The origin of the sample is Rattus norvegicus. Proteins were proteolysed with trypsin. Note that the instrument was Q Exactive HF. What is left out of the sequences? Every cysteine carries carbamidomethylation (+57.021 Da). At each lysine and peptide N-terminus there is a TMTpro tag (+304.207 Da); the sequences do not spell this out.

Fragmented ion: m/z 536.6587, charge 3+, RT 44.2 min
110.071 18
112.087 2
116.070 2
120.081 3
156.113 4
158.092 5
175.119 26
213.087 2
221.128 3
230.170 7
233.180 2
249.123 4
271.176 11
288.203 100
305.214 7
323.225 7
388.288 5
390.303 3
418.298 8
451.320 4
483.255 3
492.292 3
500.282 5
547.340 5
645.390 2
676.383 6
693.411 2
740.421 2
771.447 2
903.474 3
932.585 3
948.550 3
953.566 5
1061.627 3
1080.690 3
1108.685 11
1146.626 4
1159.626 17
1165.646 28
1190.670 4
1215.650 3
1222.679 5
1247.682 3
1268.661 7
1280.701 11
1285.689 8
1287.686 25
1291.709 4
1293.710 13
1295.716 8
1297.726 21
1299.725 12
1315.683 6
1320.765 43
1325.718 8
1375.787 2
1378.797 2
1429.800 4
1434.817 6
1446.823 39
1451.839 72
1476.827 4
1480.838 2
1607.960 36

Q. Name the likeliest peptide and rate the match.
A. LEEKPDLR (0.99)

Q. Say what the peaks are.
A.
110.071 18 ?
112.087 2 imm(R-NH3)
116.070 2 ?
120.081 3 ?
156.113 4 ?
158.092 5 y1-NH3
175.119 26 y1
213.087 2 ?
221.128 3 ?
230.170 7 ?
233.180 2 ?
249.123 4 ?
271.176 11 y2-NH3
288.203 100 y2
305.214 7 tag ion
323.225 7 ?
388.288 5 ?
390.303 3 a1
418.298 8 b1
451.320 4 ?
483.255 3 y4-NH3
492.292 3 ?
500.282 5 y4
547.340 5 b2
645.390 2 int KPD
676.383 6 b3
693.411 2 ?
740.421 2 ?
771.447 2 ?
903.474 3 ?
932.585 3 y5
948.550 3 ?
953.566 5 ?
1061.627 3 y6
1080.690 3 a4
1108.685 11 b4
1146.626 4 ?
1159.626 17 ?
1165.646 28 ?
1190.670 4 y7
1215.650 3 ?
1222.679 5 ?
1247.682 3 ?
1268.661 7 ?
1280.701 11 ?
1285.689 8 ?
1287.686 25 ?
1291.709 4 ?
1293.710 13 ?
1295.716 8 ?
1297.726 21 ?
1299.725 12 ?
1315.683 6 ?
1320.765 43 b6
1325.718 8 ?
1375.787 2 ?
1378.797 2 ?
1429.800 4 ?
1434.817 6 ?
1446.823 39 ?
1451.839 72 ?
1476.827 4 ?
1480.838 2 ?
1607.960 36 precursor